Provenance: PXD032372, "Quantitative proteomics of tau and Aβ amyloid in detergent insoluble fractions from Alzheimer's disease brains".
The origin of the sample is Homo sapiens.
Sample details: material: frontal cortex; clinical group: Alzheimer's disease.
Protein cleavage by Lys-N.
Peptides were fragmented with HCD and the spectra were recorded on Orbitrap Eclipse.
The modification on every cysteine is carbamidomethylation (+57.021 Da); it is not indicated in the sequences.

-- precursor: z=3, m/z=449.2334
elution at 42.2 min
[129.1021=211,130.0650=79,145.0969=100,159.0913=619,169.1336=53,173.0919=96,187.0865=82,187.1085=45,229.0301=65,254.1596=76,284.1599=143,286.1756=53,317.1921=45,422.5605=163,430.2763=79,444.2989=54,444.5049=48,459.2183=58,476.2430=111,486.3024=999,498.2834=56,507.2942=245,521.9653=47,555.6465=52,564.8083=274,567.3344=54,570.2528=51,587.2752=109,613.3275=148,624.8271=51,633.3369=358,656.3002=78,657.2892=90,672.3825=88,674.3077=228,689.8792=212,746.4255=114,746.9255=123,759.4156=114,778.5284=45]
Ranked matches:
- KGESGQSWPRLT: probable, 90%
Calculated mass: 1344.6786 Da | Error: -0.2 ppm | Bond coverage: 4 of 11 | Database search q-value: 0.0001 | Order not shown by the fragments: K1-G5, P9-T12
Peak assignments:
| m/z | ion |
|---|---|
| 159.0913 | imm(W) |
| 254.1596 | internal PR |
| 459.2183 | b5 |
| 486.3024 | y4 |
| 570.2528 | b6-NH3 |
| 587.2752 | b6 |
| 656.3002 | b7-H2O |
| 657.2892 | b7-NH3 |
| 672.3825 | y5 |
| 674.3077 | b7 |
| 759.4156 | y6 |
Likely also present: KVRLPALHIAAR (3+), giving y3 317.1921, y4 430.2763, y5 567.3344, b7 778.5284